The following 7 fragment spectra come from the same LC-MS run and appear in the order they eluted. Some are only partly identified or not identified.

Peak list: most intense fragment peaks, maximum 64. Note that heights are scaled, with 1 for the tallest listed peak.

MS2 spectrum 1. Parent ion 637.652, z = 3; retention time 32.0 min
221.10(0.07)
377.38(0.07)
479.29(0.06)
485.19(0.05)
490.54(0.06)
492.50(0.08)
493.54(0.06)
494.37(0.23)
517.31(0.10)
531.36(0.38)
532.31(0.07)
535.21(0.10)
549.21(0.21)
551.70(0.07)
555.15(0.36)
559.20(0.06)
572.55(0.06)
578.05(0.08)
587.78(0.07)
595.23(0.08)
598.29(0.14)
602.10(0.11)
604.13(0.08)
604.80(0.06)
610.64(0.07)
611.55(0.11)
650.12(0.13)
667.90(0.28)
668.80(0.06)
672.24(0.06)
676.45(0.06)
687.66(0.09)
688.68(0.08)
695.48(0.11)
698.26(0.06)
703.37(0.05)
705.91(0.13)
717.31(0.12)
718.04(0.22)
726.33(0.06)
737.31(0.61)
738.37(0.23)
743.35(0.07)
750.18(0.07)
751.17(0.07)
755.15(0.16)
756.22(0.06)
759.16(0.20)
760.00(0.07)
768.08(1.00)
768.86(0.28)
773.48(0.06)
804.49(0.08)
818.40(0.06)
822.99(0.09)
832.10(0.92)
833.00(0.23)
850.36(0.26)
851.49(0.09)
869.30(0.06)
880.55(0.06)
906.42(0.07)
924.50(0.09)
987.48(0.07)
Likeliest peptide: TFKTVFAEHISDECKR
Reliability: good
Lower-ranked matches: -
From protein: Large ribosomal subunit protein uL3 (RPL3, P39023)
Fragment matches:
221.10(0.07) = a(2)
377.38(0.07) = n/a
479.29(0.06) = n/a
485.19(0.05) = n/a
490.54(0.06) = n/a
492.50(0.08) = n/a
493.54(0.06) = n/a
494.37(0.23) = y(8)(2+)
517.31(0.10) = n/a
531.36(0.38) = b(9)(2+)
532.31(0.07) = n/a
535.21(0.10) = y(4)
549.21(0.21) = n/a
551.70(0.07) = n/a
555.15(0.36) = y(14)(3+)
559.20(0.06) = n/a
572.55(0.06) = n/a
578.05(0.08) = n/a
587.78(0.07) = b(10)(2+)
595.23(0.08) = n/a
598.29(0.14) = n/a
602.10(0.11) = n/a
604.13(0.08) = n/a
604.80(0.06) = n/a
610.64(0.07) = n/a
611.55(0.11) = n/a
650.12(0.13) = y(5)
667.90(0.28) = y(11)(2+)
668.80(0.06) = n/a
672.24(0.06) = n/a
676.45(0.06) = n/a
687.66(0.09) = n/a
688.68(0.08) = n/a
695.48(0.11) = n/a
698.26(0.06) = n/a
703.37(0.05) = n/a
705.91(0.13) = n/a
717.31(0.12) = y(12)(2+)
718.04(0.22) = n/a
726.33(0.06) = n/a
737.31(0.61) = y(6)
738.37(0.23) = y(6) isotope
743.35(0.07) = n/a
750.18(0.07) = n/a
751.17(0.07) = n/a
755.15(0.16) = n/a
756.22(0.06) = n/a
759.16(0.20) = n/a
760.00(0.07) = n/a
768.08(1.00) = y(13)(2+)
768.86(0.28) = n/a
773.48(0.06) = n/a
804.49(0.08) = n/a
818.40(0.06) = n/a
822.99(0.09) = y(14)-18(2+)
832.10(0.92) = y(14)(2+)
833.00(0.23) = n/a
850.36(0.26) = y(7)
851.49(0.09) = y(7) isotope
869.30(0.06) = n/a
880.55(0.06) = n/a
906.42(0.07) = b(8)-18
924.50(0.09) = b(8)
987.48(0.07) = y(8)

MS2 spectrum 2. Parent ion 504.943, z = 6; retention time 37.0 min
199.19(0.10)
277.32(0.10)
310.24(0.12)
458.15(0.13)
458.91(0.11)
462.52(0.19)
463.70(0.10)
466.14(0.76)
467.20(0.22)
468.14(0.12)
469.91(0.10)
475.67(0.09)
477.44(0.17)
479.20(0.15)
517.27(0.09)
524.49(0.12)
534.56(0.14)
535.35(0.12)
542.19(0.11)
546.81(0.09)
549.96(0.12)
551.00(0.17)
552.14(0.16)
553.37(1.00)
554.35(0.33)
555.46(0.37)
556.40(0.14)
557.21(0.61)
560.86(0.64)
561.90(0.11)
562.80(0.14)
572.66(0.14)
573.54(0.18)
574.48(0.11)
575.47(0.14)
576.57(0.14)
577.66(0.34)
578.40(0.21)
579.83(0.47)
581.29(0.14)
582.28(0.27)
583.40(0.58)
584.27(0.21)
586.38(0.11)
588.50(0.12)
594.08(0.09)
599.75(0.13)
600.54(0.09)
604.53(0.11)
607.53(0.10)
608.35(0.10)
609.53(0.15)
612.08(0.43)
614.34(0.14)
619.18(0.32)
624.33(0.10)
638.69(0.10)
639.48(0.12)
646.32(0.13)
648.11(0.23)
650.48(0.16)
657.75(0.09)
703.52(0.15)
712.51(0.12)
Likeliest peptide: LIKVHLDKAQQNNVEHKVETFSGVYK
Reliability: good
Lower-ranked matches: -
From protein: Small ribosomal subunit protein eS7 (RPS7, P62081); Residues the ladder does not order: L1-F21, G23-V24, Y25-K26
Fragment matches:
199.19(0.10) = a(2)
277.32(0.10) = n/a
310.24(0.12) = y(2)
458.15(0.13) = n/a
458.91(0.11) = n/a
462.52(0.19) = n/a
463.70(0.10) = n/a
466.14(0.76) = y(4)
467.20(0.22) = y(4) isotope
468.14(0.12) = n/a
469.91(0.10) = n/a
475.67(0.09) = n/a
477.44(0.17) = n/a
479.20(0.15) = n/a
517.27(0.09) = n/a
524.49(0.12) = n/a
534.56(0.14) = n/a
535.35(0.12) = n/a
542.19(0.11) = n/a
546.81(0.09) = n/a
549.96(0.12) = n/a
551.00(0.17) = n/a
552.14(0.16) = n/a
553.37(1.00) = y(5)
554.35(0.33) = y(5) isotope
555.46(0.37) = n/a
556.40(0.14) = n/a
557.21(0.61) = n/a
560.86(0.64) = n/a
561.90(0.11) = n/a
562.80(0.14) = n/a
572.66(0.14) = n/a
573.54(0.18) = n/a
574.48(0.11) = n/a
575.47(0.14) = n/a
576.57(0.14) = n/a
577.66(0.34) = n/a
578.40(0.21) = n/a
579.83(0.47) = n/a
581.29(0.14) = n/a
582.28(0.27) = n/a
583.40(0.58) = n/a
584.27(0.21) = n/a
586.38(0.11) = n/a
588.50(0.12) = n/a
594.08(0.09) = n/a
599.75(0.13) = n/a
600.54(0.09) = n/a
604.53(0.11) = n/a
607.53(0.10) = n/a
608.35(0.10) = n/a
609.53(0.15) = n/a
612.08(0.43) = n/a
614.34(0.14) = n/a
619.18(0.32) = n/a
624.33(0.10) = n/a
638.69(0.10) = n/a
639.48(0.12) = n/a
646.32(0.13) = n/a
648.11(0.23) = n/a
650.48(0.16) = n/a
657.75(0.09) = n/a
703.52(0.15) = n/a
712.51(0.12) = n/a

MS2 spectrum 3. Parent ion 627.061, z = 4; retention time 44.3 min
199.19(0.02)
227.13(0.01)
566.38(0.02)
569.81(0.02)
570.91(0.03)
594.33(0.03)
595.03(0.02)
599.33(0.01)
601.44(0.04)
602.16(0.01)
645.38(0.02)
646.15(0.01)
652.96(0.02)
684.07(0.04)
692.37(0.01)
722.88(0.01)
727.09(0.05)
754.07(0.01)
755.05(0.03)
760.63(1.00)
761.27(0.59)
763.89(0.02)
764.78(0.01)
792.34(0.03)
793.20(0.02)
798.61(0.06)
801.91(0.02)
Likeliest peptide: LITEDVQGKNCLTNFHGMDLTR
Reliability: good
Lower-ranked matches: -
From protein: Small ribosomal subunit protein eS1 (RPS3A, P61247)
Fragment matches:
199.19(0.02) = n/a
227.13(0.01) = n/a
566.38(0.02) = n/a
569.81(0.02) = n/a
570.91(0.03) = n/a
594.33(0.03) = n/a
595.03(0.02) = n/a
599.33(0.01) = n/a
601.44(0.04) = b(11)(2+)
602.16(0.01) = n/a
645.38(0.02) = n/a
646.15(0.01) = n/a
652.96(0.02) = n/a
684.07(0.04) = n/a
692.37(0.01) = n/a
722.88(0.01) = n/a
727.09(0.05) = n/a
754.07(0.01) = n/a
755.05(0.03) = n/a
760.63(1.00) = y(20)(3+)
761.27(0.59) = y(13)(2+)
763.89(0.02) = n/a
764.78(0.01) = n/a
792.34(0.03) = n/a
793.20(0.02) = n/a
798.61(0.06) = n/a
801.91(0.02) = n/a

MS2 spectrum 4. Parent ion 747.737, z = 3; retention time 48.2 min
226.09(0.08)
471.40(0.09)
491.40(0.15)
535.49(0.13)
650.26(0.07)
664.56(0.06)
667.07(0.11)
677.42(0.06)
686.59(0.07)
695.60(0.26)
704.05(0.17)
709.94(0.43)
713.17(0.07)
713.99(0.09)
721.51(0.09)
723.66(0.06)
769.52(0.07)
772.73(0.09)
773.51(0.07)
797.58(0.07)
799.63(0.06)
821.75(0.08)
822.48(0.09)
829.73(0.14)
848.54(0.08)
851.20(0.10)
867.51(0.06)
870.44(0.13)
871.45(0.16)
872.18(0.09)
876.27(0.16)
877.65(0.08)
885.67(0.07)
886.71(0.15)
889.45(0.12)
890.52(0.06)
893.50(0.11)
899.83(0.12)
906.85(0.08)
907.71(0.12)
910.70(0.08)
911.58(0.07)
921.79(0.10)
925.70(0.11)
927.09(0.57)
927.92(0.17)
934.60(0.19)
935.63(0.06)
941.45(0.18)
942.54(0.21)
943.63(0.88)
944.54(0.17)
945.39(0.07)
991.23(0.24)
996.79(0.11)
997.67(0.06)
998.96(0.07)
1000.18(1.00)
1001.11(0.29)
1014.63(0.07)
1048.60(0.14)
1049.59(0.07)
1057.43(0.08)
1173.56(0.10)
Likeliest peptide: DKLNNLVLFDKATYDKLCK
Reliability: good
Lower-ranked matches: -
From protein: Small ribosomal subunit protein eS25 (RPS25, P62851)
Fragment matches:
226.09(0.08) = b(2)-18
471.40(0.09) = b(4) or y(8)(2+)
491.40(0.15) = y(4)
535.49(0.13) = y(9)(2+)
650.26(0.07) = n/a
664.56(0.06) = n/a
667.07(0.11) = n/a
677.42(0.06) = b(12)-18(2+)
686.59(0.07) = b(12)(2+)
695.60(0.26) = n/a
704.05(0.17) = n/a
709.94(0.43) = n/a
713.17(0.07) = n/a
713.99(0.09) = y(12)-18(2+)
721.51(0.09) = n/a
723.66(0.06) = n/a
769.52(0.07) = n/a
772.73(0.09) = y(13)(2+)
773.51(0.07) = n/a
797.58(0.07) = b(7)
799.63(0.06) = n/a
821.75(0.08) = n/a
822.48(0.09) = n/a
829.73(0.14) = n/a
848.54(0.08) = n/a
851.20(0.10) = n/a
867.51(0.06) = n/a
870.44(0.13) = y(7)
871.45(0.16) = n/a
872.18(0.09) = n/a
876.27(0.16) = b(15)(2+)
877.65(0.08) = n/a
885.67(0.07) = n/a
886.71(0.15) = n/a
889.45(0.12) = n/a
890.52(0.06) = n/a
893.50(0.11) = b(8)-17
899.83(0.12) = n/a
906.85(0.08) = n/a
907.71(0.12) = n/a
910.70(0.08) = b(8)
911.58(0.07) = n/a
921.79(0.10) = n/a
925.70(0.11) = n/a
927.09(0.57) = n/a
927.92(0.17) = n/a
934.60(0.19) = n/a
935.63(0.06) = n/a
941.45(0.18) = y(8)
942.54(0.21) = n/a
943.63(0.88) = n/a
944.54(0.17) = n/a
945.39(0.07) = n/a
991.23(0.24) = n/a
996.79(0.11) = b(17)(2+)
997.67(0.06) = n/a
998.96(0.07) = n/a
1000.18(1.00) = n/a
1001.11(0.29) = n/a
1014.63(0.07) = n/a
1048.60(0.14) = n/a
1049.59(0.07) = n/a
1057.43(0.08) = b(9)
1173.56(0.10) = n/a

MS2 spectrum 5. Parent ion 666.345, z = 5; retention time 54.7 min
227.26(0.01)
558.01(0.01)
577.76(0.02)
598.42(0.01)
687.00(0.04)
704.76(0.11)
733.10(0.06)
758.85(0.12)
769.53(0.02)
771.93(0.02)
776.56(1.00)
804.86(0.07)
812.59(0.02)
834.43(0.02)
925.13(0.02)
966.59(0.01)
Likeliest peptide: LLACIASRPGQCGRADGYVLEGKELEFYLR
Reliability: tentative
Lower-ranked matches: -
Fragment matches:
227.26(0.01) = b(2)
558.01(0.01) = n/a
577.76(0.02) = n/a
598.42(0.01) = y(4)
687.00(0.04) = y(17)(3+)
704.76(0.11) = b(14)-18(2+)
733.10(0.06) = n/a
758.85(0.12) = n/a
769.53(0.02) = n/a
771.93(0.02) = n/a
776.56(1.00) = n/a
804.86(0.07) = n/a
812.59(0.02) = n/a
834.43(0.02) = y(22)(3+)
925.13(0.02) = n/a
966.59(0.01) = n/a

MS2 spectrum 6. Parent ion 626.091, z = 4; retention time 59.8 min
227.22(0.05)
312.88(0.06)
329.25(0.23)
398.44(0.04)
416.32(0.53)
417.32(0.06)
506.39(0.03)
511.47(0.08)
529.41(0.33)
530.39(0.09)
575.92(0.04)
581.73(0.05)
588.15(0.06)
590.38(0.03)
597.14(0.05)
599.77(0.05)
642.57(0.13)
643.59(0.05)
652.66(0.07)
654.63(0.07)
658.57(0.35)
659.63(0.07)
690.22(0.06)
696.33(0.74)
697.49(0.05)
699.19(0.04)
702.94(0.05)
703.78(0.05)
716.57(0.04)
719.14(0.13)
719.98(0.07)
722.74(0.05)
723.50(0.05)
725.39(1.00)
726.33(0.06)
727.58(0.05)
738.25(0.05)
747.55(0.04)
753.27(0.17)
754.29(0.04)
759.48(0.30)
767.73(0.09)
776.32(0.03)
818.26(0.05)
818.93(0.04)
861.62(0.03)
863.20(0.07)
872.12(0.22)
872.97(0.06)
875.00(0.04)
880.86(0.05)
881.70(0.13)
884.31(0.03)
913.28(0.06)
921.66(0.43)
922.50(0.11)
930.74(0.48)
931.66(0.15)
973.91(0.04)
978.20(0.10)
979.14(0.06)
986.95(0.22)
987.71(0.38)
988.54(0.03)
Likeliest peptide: ILTFDQLALDSPKGCGTVLLSGPR
Reliability: good
Lower-ranked matches: -
From protein: Large ribosomal subunit protein eL18 (RPL18, Q07020)
Fragment matches:
227.22(0.05) = b(2)
312.88(0.06) = n/a
329.25(0.23) = y(3)
398.44(0.04) = n/a
416.32(0.53) = y(4)
417.32(0.06) = y(4) isotope
506.39(0.03) = n/a
511.47(0.08) = y(5)-18
529.41(0.33) = y(5)
530.39(0.09) = y(5) isotope
575.92(0.04) = n/a
581.73(0.05) = n/a
588.15(0.06) = n/a
590.38(0.03) = b(5)
597.14(0.05) = n/a
599.77(0.05) = n/a
642.57(0.13) = y(6)
643.59(0.05) = y(6) isotope
652.66(0.07) = n/a
654.63(0.07) = n/a
658.57(0.35) = n/a
659.63(0.07) = n/a
690.22(0.06) = n/a
696.33(0.74) = n/a
697.49(0.05) = n/a
699.19(0.04) = n/a
702.94(0.05) = n/a
703.78(0.05) = n/a
716.57(0.04) = n/a
719.14(0.13) = n/a
719.98(0.07) = n/a
722.74(0.05) = n/a
723.50(0.05) = y(7)-18
725.39(1.00) = n/a
726.33(0.06) = n/a
727.58(0.05) = n/a
738.25(0.05) = n/a
747.55(0.04) = n/a
753.27(0.17) = n/a
754.29(0.04) = n/a
759.48(0.30) = y(22)(3+)
767.73(0.09) = n/a
776.32(0.03) = n/a
818.26(0.05) = n/a
818.93(0.04) = n/a
861.62(0.03) = n/a
863.20(0.07) = n/a
872.12(0.22) = b(17)-18(2+)
872.97(0.06) = n/a
875.00(0.04) = n/a
880.86(0.05) = n/a
881.70(0.13) = n/a
884.31(0.03) = n/a
913.28(0.06) = n/a
921.66(0.43) = b(18)-18(2+)
922.50(0.11) = n/a
930.74(0.48) = b(18)(2+)
931.66(0.15) = n/a
973.91(0.04) = n/a
978.20(0.10) = b(19)-18(2+)
979.14(0.06) = n/a
986.95(0.22) = b(19)(2+)
987.71(0.38) = n/a
988.54(0.03) = n/a

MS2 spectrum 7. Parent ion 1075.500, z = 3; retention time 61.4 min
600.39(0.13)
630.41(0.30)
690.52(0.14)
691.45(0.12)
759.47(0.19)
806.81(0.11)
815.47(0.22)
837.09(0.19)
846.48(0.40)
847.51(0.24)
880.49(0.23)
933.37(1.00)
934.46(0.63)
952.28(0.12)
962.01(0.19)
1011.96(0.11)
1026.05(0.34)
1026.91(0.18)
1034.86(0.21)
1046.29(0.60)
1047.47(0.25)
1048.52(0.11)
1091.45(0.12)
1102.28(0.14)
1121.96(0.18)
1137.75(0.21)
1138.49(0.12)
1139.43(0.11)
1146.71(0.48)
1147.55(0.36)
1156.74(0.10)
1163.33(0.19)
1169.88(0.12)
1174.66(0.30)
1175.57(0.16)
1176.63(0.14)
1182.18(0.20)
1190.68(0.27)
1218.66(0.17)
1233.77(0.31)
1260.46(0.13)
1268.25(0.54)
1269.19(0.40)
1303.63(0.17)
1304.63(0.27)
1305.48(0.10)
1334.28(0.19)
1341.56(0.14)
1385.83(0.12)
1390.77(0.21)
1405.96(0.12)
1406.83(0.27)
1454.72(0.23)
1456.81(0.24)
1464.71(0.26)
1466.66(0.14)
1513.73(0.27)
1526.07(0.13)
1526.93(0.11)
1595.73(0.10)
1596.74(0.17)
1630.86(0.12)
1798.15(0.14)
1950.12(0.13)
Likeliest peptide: AKVDEFPLCGHMVSDEYEQLSSEALEAAR
Reliability: good
Lower-ranked matches: -
From protein: Large ribosomal subunit protein uL16 (RPL10, P27635)
Fragment matches:
600.39(0.13) = n/a
630.41(0.30) = y(6)
690.52(0.14) = b(6)
691.45(0.12) = n/a
759.47(0.19) = y(7)
806.81(0.11) = n/a
815.47(0.22) = b(15)(2+)
837.09(0.19) = n/a
846.48(0.40) = y(8)
847.51(0.24) = y(8) isotope
880.49(0.23) = n/a
933.37(1.00) = y(9)
934.46(0.63) = y(9) isotope
952.28(0.12) = n/a
962.01(0.19) = n/a
1011.96(0.11) = n/a
1026.05(0.34) = b(18)(2+)
1026.91(0.18) = n/a
1034.86(0.21) = n/a
1046.29(0.60) = n/a
1047.47(0.25) = n/a
1048.52(0.11) = n/a
1091.45(0.12) = n/a
1102.28(0.14) = n/a
1121.96(0.18) = n/a
1137.75(0.21) = b(20)-18(2+)
1138.49(0.12) = n/a
1139.43(0.11) = n/a
1146.71(0.48) = b(20)(2+)
1147.55(0.36) = n/a
1156.74(0.10) = n/a
1163.33(0.19) = y(21)(2+)
1169.88(0.12) = n/a
1174.66(0.30) = y(11)
1175.57(0.16) = y(11) isotope
1176.63(0.14) = n/a
1182.18(0.20) = n/a
1190.68(0.27) = n/a
1218.66(0.17) = n/a
1233.77(0.31) = b(22)(2+)
1260.46(0.13) = n/a
1268.25(0.54) = y(23)(2+)
1269.19(0.40) = n/a
1303.63(0.17) = y(12)
1304.63(0.27) = n/a
1305.48(0.10) = n/a
1334.28(0.19) = n/a
1341.56(0.14) = y(24)(2+)
1385.83(0.12) = n/a
1390.77(0.21) = n/a
1405.96(0.12) = n/a
1406.83(0.27) = n/a
1454.72(0.23) = b(26)(2+) or y(26)-18(2+)
1456.81(0.24) = n/a
1464.71(0.26) = n/a
1466.66(0.14) = y(13)
1513.73(0.27) = n/a
1526.07(0.13) = b(28)(2+)
1526.93(0.11) = n/a
1595.73(0.10) = y(14)
1596.74(0.17) = n/a
1630.86(0.12) = n/a
1798.15(0.14) = n/a
1950.12(0.13) = n/a

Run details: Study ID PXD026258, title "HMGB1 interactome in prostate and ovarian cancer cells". In terms of species, the sample is from Homo sapiens. Recorded for this sample: material: cancer cells. The enzyme used for digestion was trypsin. How were the spectra acquired? On LTQ Orbitrap Velos, using CID. Expect fragment mass errors of up to 0.5 m/z.